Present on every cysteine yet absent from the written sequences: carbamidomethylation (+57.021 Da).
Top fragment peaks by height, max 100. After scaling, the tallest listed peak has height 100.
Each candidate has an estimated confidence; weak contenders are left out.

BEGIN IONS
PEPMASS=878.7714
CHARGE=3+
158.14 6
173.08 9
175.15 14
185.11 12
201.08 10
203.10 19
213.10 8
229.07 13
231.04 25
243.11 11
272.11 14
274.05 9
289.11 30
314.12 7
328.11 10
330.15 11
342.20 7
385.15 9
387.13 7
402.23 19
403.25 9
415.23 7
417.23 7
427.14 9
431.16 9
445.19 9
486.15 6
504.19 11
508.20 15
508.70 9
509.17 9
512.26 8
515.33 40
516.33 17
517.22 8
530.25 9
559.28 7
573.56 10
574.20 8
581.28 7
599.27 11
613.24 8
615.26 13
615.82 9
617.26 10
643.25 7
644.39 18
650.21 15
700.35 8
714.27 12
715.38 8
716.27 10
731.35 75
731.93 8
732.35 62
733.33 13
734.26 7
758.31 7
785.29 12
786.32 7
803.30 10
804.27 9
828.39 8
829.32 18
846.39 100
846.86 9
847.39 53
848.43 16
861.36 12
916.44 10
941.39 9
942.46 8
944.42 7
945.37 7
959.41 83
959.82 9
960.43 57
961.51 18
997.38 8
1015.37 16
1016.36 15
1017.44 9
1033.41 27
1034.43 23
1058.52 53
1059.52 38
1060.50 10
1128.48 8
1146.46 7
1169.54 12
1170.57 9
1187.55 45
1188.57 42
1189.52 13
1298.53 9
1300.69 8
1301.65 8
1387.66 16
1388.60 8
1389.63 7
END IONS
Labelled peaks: 175.15 -> y1 +R, 289.11 -> y2 +N, 402.23 -> y3 +I, 515.33 -> y4 +L, 644.39 -> y5 +E, 731.35 -> y6 +S, 846.39 -> y7 +D, 959.41 -> y8 +I, 1058.52 -> y9 +V, 1187.55 -> y10 +E, 1300.69 -> y11 +L, 1387.66 -> y12 +S, 231.04 -> b2 +TE, 504.19 -> b5 +SGE, 617.26 -> b6 +I, 861.36 -> b8 +DE, 1033.41 -> b10 +TA, 1146.46 -> b11 +L, 158.14 -> y1-17, 272.11 -> y2-17, 385.15 -> y3-17, 1169.54 -> y10-18, 213.10 -> b2-18, 486.15 -> b5-18, 599.27 -> b6-18, 944.42 -> b9-18, 945.37 -> b9-17, 1015.37 -> b10-18, 1128.48 -> b11-18, 615.26 -> b12-18^2, 203.10 -> a2, 714.27 -> b7-18 or y6-17, 829.32 -> y7-17 or b16-18^2, 516.33 -> y4+i, 1059.52 -> y9+i, 1188.57 -> y10+i, 1301.65 -> y11+i, 1388.60 -> y12+i
Likeliest peptide: TESGEIDETALTSLEVIDSELINR, 99%
Backbone bonds with an ion: 18 of 23
Species: Trichodesmium erythraeum
Order not fixed by the main ion series: T1-E2, S3-E5, D7-E8, T9-A10

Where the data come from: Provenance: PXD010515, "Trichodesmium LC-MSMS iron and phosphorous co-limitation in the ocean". The material is from Trichodesmium erythraeum IMS101. Sample conditions: strain: IMS101. The proteins were cleaved with trypsin. Acquisition instrument: Orbitrap Fusion. Fragment masses are of low resolution, good to about 0.5 m/z.